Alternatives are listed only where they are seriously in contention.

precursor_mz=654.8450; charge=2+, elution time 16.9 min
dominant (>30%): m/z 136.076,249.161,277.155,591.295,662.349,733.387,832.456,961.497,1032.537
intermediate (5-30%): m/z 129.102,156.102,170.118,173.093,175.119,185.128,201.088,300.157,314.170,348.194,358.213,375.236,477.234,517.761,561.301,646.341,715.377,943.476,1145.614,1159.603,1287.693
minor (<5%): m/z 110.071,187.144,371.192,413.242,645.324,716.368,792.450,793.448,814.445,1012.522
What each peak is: 175.119 is y1 +R, 375.236 is y2 +K(lac), 561.301 is y4 +GE, 662.349 is y5 +T, 733.387 is y6 +A, 832.456 is y7 +V, 961.497 is y8 +E, 1032.537 is y9 +A, 1145.614 is y10 +L, 277.155 is b2 +YL, 348.194 is b3 +A, 477.234 is b4 +E, 358.213 is y2-NH3, 645.324 is y5-NH3, 715.377 is y6-H2O, 814.445 is y7-H2O, 249.161 is a2, 173.093 is int. AT, 185.128 is int. LA, 201.088 is int. AE, 300.157 is int. AEV, 314.170 is int. LAE, 371.192 is int. AEVA, 413.242 is int. LAEV, 136.076 is imm. Y
What it could be:
1) YLAEVATGEK(lac)R [highly likely, 90%]
Theoretical neutral mass: 1307.6721 Da | Cleavages seen: 9 of 10 | From protein: 14-3-3 protein gamma (Ywhag, P61982) | Location: 133-143 | Taxon: Mus musculus | Precursor neutral mass: 1307.675 Da

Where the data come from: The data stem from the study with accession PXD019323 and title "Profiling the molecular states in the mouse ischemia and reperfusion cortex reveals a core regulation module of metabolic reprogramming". Sampled organism(s): Mus musculus. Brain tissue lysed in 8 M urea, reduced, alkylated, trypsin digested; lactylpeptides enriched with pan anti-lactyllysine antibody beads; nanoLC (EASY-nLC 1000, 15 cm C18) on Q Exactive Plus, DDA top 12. The protein sample was treated with trypsin for digestion. The fragmentation method was HCD, and the measurements were made on Q Exactive Plus.